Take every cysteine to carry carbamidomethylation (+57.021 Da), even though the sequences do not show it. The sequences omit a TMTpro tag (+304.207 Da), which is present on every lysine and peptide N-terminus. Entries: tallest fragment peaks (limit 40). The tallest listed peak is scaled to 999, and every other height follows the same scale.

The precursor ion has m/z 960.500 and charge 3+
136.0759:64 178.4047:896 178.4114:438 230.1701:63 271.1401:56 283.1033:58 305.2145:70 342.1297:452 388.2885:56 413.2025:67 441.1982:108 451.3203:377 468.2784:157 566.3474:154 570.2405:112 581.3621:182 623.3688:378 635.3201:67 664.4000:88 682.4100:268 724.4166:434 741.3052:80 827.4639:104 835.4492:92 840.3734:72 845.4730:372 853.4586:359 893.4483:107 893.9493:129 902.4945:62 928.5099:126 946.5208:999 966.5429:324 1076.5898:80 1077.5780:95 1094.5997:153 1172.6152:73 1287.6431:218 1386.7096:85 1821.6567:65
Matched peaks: 451.3203 -> y1, 566.3474 -> y2, 623.3688 -> y3, 724.4166 -> y4, 853.4586 -> y5, 966.5429 -> y6, 1094.5997 -> y7, 468.2784 -> b1, 581.3621 -> b2, 682.4100 -> b3, 845.4730 -> b4, 946.5208 -> b5, 1172.6152 -> b7, 1287.6431 -> b8, 1386.7096 -> b9, 835.4492 -> y5-H2O, 1076.5898 -> y7-H2O, 1077.5780 -> y7-NH3, 664.4000 -> b3-H2O, 827.4639 -> b4-H2O, 928.5099 -> b5-H2O, 271.1401 -> GNV internal, 342.1297 -> PED internal, 441.1982 -> PEDV internal, 570.2405 -> PEDVE internal, 136.0759 -> immonium Y, 305.2145 -> tag ion
Top candidate: YLTYTPEDVEGNVQLETGDK - very high
Modifications: only the fixed ones; Elemental formula: C115[13C]14H201N25[15N]4O44; Calculated mass: 2878.4733 Da; Species: Homo sapiens; Measured neutral mass: 2878.478 Da; Cleavage: one end was not made by the enzyme; Residues the ladder does not order: P6-E7, E10-V13

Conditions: Sample origin: Homo sapiens. Digested with trypsin. Acquisition: HCD on Orbitrap Fusion Lumos.